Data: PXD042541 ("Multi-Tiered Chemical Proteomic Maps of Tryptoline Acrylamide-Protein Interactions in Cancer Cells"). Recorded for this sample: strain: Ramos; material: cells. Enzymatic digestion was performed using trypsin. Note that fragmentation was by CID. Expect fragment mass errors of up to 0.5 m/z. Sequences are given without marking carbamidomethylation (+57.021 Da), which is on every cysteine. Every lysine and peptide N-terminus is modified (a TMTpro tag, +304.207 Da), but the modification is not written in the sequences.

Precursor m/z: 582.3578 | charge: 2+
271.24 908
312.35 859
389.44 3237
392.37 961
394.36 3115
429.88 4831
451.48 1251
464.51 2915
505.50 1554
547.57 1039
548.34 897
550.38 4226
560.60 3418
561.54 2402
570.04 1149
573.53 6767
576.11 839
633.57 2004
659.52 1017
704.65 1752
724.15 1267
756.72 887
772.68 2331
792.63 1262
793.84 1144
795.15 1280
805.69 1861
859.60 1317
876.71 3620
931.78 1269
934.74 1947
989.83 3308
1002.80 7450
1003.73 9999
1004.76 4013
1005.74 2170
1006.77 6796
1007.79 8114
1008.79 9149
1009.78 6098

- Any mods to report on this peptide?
  No, none.

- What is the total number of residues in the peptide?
  Length: 8 residues.

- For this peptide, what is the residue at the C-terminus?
  R (arginine).

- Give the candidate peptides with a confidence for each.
  SLQATALR
Match probability: 99%

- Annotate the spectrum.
  659.52 [y6], 772.68 [y7], 392.37 [b1], 505.50 [b2], 633.57 [b3], 704.65 [b4], 805.69 [b5], 876.71 [b6], 989.83 [b7], 859.60 [b6-17], 573.53 [prec-18^2+]

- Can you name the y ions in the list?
  y6 and y7.

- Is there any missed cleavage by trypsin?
  Zero.